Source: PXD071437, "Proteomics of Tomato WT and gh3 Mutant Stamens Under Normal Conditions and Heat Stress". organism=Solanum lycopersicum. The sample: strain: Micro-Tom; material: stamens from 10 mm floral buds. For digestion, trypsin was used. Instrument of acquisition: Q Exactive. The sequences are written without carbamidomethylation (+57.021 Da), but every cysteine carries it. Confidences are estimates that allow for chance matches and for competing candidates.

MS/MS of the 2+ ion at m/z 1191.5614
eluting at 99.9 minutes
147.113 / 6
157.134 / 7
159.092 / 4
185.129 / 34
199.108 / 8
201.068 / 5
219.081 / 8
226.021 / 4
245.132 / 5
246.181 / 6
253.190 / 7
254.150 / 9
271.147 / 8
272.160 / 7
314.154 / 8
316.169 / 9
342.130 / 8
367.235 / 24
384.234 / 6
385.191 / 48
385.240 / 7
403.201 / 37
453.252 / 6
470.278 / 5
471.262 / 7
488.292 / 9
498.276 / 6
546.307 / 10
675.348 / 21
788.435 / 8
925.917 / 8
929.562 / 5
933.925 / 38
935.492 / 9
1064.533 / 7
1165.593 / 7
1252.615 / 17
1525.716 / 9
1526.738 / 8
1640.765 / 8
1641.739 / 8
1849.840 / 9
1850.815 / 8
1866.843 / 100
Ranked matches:
#1 ALMSLPEDGSESTEFIENWVK (99%)
Modifications: none | Molecular formula: C105H160N24O37S | Calculated monoisotopic mass: 2381.1097 Da | Error: -0.6 ppm | Share of listed intensity explained: 72% | Cleavages seen: 15 of 20 | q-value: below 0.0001 | Observed mass: 2381.108 Da
Fragment ions:
y16 1866.843
b4-18 385.191
y16^2 933.925
b4 403.201
b2 185.129
y5 675.348
y10 1252.615
y4 546.307
y7 935.492
y13 1525.716
b3 316.169
internal-PED 342.130
y14 1640.765
internal-MS 219.081
y6 788.435
y8 1064.533
y9 1165.593
a2 157.134
y2 246.181
b5-18 498.276
y1 147.113
internal-MS-18 201.068
internal-LM 245.132
immonium W 159.092